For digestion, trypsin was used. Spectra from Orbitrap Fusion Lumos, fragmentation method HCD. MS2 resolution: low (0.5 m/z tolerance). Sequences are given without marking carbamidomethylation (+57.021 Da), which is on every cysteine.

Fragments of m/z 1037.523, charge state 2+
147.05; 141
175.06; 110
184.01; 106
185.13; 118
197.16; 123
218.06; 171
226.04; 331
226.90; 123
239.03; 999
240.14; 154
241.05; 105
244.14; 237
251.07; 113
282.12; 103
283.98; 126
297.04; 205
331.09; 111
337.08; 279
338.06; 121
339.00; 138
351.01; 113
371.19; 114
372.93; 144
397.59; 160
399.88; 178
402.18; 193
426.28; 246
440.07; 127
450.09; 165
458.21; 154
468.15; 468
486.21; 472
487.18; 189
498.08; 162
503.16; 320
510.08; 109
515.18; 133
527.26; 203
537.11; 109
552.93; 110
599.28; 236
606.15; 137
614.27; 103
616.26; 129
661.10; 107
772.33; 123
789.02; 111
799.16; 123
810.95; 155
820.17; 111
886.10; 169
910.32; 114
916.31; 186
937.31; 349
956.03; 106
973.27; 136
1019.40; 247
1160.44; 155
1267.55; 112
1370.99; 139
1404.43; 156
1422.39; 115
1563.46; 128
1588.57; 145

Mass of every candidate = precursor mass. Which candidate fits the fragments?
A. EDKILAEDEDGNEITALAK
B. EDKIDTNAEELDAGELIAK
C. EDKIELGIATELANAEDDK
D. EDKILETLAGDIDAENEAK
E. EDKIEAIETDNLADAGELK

A, sequence EDKILAEDEDGNEITALAK.

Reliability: 0.99
Peak annotations: 147.05: y1 | 218.06: y2 | 331.09: y3 | 372.93: b3 | 402.18: y4 | 458.21: a4 | 468.15: b4-H2O | 486.21: b4 | 487.18: b4 iso1 | 503.16: y5 | 599.28: b5 | 616.26: y6 | 916.31: y9 | 1160.44: y11 | 1404.43: y13 | 1588.57: y15